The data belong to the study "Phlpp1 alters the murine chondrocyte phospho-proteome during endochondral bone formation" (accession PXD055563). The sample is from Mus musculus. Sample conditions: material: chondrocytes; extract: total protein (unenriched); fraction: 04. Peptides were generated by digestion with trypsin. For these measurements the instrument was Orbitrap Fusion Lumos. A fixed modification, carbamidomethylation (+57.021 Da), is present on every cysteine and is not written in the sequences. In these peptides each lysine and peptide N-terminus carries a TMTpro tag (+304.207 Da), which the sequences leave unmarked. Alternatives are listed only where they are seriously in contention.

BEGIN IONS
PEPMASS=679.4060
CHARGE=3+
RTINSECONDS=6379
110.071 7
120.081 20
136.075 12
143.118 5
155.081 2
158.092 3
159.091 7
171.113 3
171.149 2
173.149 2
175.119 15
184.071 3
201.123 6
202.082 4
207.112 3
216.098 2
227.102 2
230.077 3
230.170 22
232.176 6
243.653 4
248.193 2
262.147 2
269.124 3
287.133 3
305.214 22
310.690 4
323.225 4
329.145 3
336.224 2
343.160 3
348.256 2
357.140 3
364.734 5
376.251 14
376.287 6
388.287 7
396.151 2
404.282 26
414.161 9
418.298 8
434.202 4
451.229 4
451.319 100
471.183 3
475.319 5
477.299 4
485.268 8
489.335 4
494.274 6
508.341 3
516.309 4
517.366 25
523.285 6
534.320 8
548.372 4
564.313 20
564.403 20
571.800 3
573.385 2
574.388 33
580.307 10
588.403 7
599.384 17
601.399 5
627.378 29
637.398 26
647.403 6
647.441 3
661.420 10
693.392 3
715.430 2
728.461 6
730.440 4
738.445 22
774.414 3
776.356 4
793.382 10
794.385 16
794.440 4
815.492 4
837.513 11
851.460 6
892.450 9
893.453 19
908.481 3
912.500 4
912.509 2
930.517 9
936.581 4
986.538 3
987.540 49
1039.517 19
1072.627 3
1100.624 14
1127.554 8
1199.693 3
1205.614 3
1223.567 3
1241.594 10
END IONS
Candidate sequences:
1. VLGPGSDGIVVTWK (99%)
Calculated monoisotopic mass: 2035.1963 Da
Intensity explained: 43%
Cleavages seen: 12 of 13
Source protein: Triple functional domain protein (Trio, Q0KL02)
Position in protein: 2779-2792
Protein's organism: Mus musculus
Neutral mass: 2035.196 Da
Labelled peaks: 159.09 [imm W], 305.21 [intact tag], 310.69 [y2-NH3++], 357.14 [int. PGSD], 376.29 [a1], 404.28 [b1], 414.16 [int. PGSDG], 451.32 [y1], 517.37 [b2], 574.39 [b3], 637.40 [y2], 728.46 [b5], 738.45 [y3], 815.49 [b6], 837.51 [y4], 912.51 [b7-H2O], 930.52 [b7], 936.58 [y5], 987.54 [b8], 1072.63 [a9], 1100.62 [b9], 1199.69 [b10]